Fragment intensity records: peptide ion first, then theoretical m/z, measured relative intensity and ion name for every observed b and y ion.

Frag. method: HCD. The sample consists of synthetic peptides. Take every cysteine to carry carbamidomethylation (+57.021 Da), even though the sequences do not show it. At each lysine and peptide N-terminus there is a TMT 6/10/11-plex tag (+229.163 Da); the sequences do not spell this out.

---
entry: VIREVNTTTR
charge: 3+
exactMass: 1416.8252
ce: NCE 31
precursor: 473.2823
mz_values: [175.119, 276.167, 296.656, 299.716, 329.239, 364.237, 377.214, 410.712, 413.771, 442.323, 470.793, 478.262, 488.762, 521.316, 545.304, 571.840, 592.305, 622.364, 691.373, 820.416]
intensity_values: [1.00, 0.10, 0.01, 0.32, 0.26, 0.20, 0.22, 0.01, 0.08, 0.27, 0.21, 0.37, 0.04, 0.25, 0.22, 0.49, 0.75, 0.66, 0.29, 0.27]
annotation: ["y1", "y2", "y5^2", "b3^2", "b1", "b4^2", "y3", "y7^2", "b5^2", "b2", "b6^2", "y4", "y8^2", "b7^2", "y9^2", "b8^2", "y5", "b9^2", "y6", "y7"]

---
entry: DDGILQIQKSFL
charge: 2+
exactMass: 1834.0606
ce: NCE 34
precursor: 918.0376
mz_values: [345.197, 460.224, 517.246, 630.330, 723.460, 735.440, 743.414, 778.956, 851.519, 852.490, 871.472, 964.603, 984.556, 1092.661, 1112.615, 1205.745, 1318.830, 1375.851, 1490.878]
intensity_values: [0.43, 1.00, 0.41, 0.55, 0.26, 0.40, 0.37, 0.28, 0.29, 0.21, 0.50, 0.17, 0.19, 0.13, 0.11, 0.15, 0.01, 0.14, 0.05]
annotation: ["b1", "b2", "b3", "b4", "y4", "b9^2", "b5", "b10^2", "y5", "b11^2", "b6", "y6", "b7", "y7", "b8", "y8", "y9", "y10", "y11"]

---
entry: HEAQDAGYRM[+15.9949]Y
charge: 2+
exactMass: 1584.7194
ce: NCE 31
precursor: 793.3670
mz_values: [367.229, 469.730, 496.272, 567.309, 629.312, 695.367, 702.830, 776.340, 810.394, 881.431, 938.453, 1090.462, 1101.516, 1219.505]
intensity_values: [0.21, 0.05, 0.25, 0.09, 0.16, 0.09, 0.05, 0.39, 1.00, 0.07, 0.11, 0.11, 0.11, 0.07]
annotation: ["b1", "b7^2", "b2", "b3", "b9^2", "b4", "b10^2", "y6", "b5", "b6", "b7", "y9", "b8", "y10"]

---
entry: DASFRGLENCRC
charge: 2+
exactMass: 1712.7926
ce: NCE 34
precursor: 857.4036
mz_values: [179.048, 335.150, 345.197, 416.234, 488.774, 495.180, 503.266, 532.740, 553.296, 606.274, 609.223, 610.317, 649.790, 650.335, 685.309, 690.332, 768.383, 806.436, 851.350, 908.371, 1105.584, 1219.627, 1379.657]
intensity_values: [0.08, 0.05, 0.25, 0.09, 0.01, 0.04, 0.08, 0.01, 0.05, 0.03, 0.15, 0.02, 0.03, 0.05, 1.00, 0.05, 0.25, 0.06, 0.02, 0.15, 0.05, 0.02, 0.02]
annotation: ["y1", "y2", "b1", "b2", "b7^2", "y3", "b3", "y8^2", "b8^2", "y9^2", "y4", "b9^2", "y10^2", "b4", "y11^2", "b10^2", "b11^2", "b5", "y6", "y7", "b8", "b9", "b10"]

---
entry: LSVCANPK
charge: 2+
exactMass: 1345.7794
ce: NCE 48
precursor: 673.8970
mz_values: [343.254, 376.276, 430.286, 473.328, 529.355, 587.371, 658.409, 689.385, 760.422, 818.439, 874.465]
intensity_values: [0.47, 0.28, 0.66, 1.00, 0.24, 0.05, 0.04, 0.23, 0.07, 0.05, 0.09]
annotation: ["b1", "y1", "b2", "y2", "b3", "y3", "y4", "b4", "b5", "y5", "b6"]

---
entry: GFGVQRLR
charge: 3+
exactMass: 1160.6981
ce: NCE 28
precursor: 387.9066
mz_values: [175.119, 437.758, 438.264, 491.282]
intensity_values: [0.50, 0.25, 0.50, 1.00]
annotation: ["y1", "b6^2", "y7^2", "b3"]

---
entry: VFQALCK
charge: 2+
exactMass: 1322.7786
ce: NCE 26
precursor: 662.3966
mz_values: [329.239, 376.276, 476.307, 536.306, 604.366, 649.390, 675.403, 720.428, 788.487, 848.486, 948.517, 995.555]
intensity_values: [0.89, 0.25, 0.31, 0.39, 0.40, 0.26, 0.28, 0.37, 0.31, 0.32, 0.13, 1.00]
annotation: ["b1", "y1", "b2", "y2", "b3", "y3", "b4", "y4", "b5", "y5", "b6", "y6"]

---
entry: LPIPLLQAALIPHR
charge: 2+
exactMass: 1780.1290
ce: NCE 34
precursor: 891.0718
mz_values: [175.119, 343.254, 409.231, 440.307, 553.391, 614.880, 763.528, 777.473, 876.612, 905.532, 1004.671, 1018.616, 1146.745, 1228.752, 1259.829, 1372.913, 1438.889]
intensity_values: [0.14, 1.00, 0.20, 0.09, 0.34, 0.09, 0.05, 0.07, 0.05, 0.09, 0.05, 0.07, 0.05, 0.48, 0.05, 0.07, 1.00]
annotation: ["y1", "b1", "y3", "b2", "b3", "y11^2", "b5", "y7", "b6", "y8", "b7", "y9", "b9", "y11", "b10", "b11", "y13"]

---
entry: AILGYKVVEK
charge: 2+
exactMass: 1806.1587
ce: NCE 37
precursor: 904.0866
mz_values: [301.207, 376.276, 414.291, 505.318, 527.375, 530.860, 552.863, 584.397, 602.397, 604.387, 612.392, 640.903, 651.931, 697.445, 703.455, 716.452, 747.460, 753.987, 1060.713, 1104.718, 1203.786, 1223.776, 1280.798, 1302.855, 1393.882, 1431.898, 1506.966]
intensity_values: [0.99, 0.65, 1.00, 0.39, 0.56, 0.08, 0.12, 0.31, 0.14, 0.33, 0.08, 0.22, 0.13, 0.20, 0.30, 0.12, 0.18, 0.23, 0.14, 0.31, 0.22, 0.07, 0.35, 0.15, 0.25, 0.13, 0.09]
annotation: ["b1", "y1", "b2", "y2", "b3", "y5^2", "b6^2", "b4", "b7^2", "y3", "y6^2", "y7^2", "b8^2", "y8^2", "y4", "b9^2", "b5", "y9^2", "y5", "b6", "b7", "y6", "y7", "b8", "y8", "b9", "y9"]